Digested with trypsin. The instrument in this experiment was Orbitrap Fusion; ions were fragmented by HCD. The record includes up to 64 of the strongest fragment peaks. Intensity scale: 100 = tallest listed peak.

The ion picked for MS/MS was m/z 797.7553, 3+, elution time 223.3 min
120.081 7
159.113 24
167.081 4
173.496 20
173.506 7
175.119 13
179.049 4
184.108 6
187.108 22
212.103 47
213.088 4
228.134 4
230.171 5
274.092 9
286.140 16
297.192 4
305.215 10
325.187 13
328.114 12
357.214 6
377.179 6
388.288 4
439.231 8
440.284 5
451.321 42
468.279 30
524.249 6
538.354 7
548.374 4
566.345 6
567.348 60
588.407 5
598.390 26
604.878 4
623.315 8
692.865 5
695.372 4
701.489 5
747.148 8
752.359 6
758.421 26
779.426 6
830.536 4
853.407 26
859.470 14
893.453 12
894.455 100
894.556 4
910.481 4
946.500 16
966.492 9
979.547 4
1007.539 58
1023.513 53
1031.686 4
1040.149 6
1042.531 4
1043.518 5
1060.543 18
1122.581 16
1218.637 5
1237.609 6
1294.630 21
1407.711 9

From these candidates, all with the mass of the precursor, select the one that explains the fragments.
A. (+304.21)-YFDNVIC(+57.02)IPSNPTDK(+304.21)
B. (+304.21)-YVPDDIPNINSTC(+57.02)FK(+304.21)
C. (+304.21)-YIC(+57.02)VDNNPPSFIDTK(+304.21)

Answer B: (+304.21)-YVPDDIPNINSTC(+57.02)FK(+304.21).

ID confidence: 0.99
Annotated peaks:
* 451.321 = y1
* 598.390 = y2
* 758.421 = y3
* 859.470 = y4
* 946.500 = y5
* 1060.543 = y6
* 692.865 = y9(2+)
* 468.279 = b1
* 567.348 = b2
* 779.426 = b4
* 894.455 = b5
* 1007.539 = b6
* 1218.637 = b8
* 1042.531 = y6-H2O
* 1043.518 = y6-NH3
* 440.284 = a1
* 979.547 = a6
* 184.108 = internal PN-CO
* 212.103 = internal PN
* 213.088 = internal PD
* 228.134 = internal NI
* 325.187 = internal IPN
* 328.114 = internal PDD
* 439.231 = internal PNIN
* 120.081 = imm(F)
* 305.215 = cleaved tag